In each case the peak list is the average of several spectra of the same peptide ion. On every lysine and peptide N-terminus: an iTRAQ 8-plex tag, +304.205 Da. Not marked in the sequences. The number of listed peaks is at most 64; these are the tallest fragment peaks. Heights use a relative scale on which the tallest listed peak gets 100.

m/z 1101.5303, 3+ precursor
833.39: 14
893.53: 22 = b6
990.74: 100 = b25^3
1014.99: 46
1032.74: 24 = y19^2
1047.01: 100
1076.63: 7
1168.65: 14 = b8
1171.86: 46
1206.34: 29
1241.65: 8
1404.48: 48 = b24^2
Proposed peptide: GMVDSVFQAPMGTGTHHAVLSSYEYVSQ
Posterior probability: 0.60

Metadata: The specimen is from Arabidopsis thaliana. Fragmentation = CID. Fragment m/z values are accurate only to about 0.5.